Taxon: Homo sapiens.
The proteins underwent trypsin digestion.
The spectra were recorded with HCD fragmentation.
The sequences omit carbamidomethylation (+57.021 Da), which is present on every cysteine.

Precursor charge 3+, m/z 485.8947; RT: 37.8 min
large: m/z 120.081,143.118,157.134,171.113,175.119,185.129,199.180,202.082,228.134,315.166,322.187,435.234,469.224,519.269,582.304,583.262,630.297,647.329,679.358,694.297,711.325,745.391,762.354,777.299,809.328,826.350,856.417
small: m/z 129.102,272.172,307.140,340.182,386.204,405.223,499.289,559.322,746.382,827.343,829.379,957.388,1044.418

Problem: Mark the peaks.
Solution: y_1+ = 175.119; y_2+ = 322.187; y_3+ = 469.224; y_4+ = 583.262; y_5+ = 711.325; y_6+ = 826.350; y_7+ = 957.388; y_8+ = 1044.418; b_2+ = 185.129; b_5+ = 499.289; y_3-CH4SO+ = 405.223; y_4-CH4SO+ = 519.269; y_5-CH4SO+ = 647.329; y_5-NH3+ = 694.297; y_6-CH4SO+ = 762.354; y_6-NH3+ = 809.328; a_2+ = 157.134; int(NS) = 202.082; int(IN) = 228.134; int(INS) = 315.166; Imm-F = 120.081

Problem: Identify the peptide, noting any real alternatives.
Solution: ALINSMDQNM[Oxidation]FR
Match probability: 99%

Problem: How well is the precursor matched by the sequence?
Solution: Calculated m/z 485.8955 implies an error of -1.6 ppm.